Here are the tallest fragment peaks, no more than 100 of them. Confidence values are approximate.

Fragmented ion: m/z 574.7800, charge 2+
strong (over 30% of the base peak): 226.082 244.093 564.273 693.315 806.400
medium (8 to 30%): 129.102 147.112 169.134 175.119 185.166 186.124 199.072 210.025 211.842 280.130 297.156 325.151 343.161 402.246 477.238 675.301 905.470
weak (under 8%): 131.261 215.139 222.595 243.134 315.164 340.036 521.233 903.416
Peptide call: ENVLESGTSGR - high
Monoisotopic mass: 1147.5469 Da
Measured neutral mass: 1147.545 Da
Order not shown by the fragments: E1-N2, G7-G10
Explained peaks:
y1	175.119
internal-LE-CO	215.139
b2-H2O	226.082
internal-LE	243.134
b2	244.093
a3	315.164
b3-H2O	325.151
b3	343.161
y5	477.238
y6	564.273
y7-H2O	675.301
y7	693.315
y8	806.400
y9	905.470

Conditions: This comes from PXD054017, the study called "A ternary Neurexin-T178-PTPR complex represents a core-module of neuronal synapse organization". The study's record names Mus musculus and Rattus norvegicus. Conditions of this sample: genotype: T178B knockdown (shRNA); treatment: affinity purification with anti-PTPRS; method: Q Exactive HF-X, HCD top25. Digest: trypsin.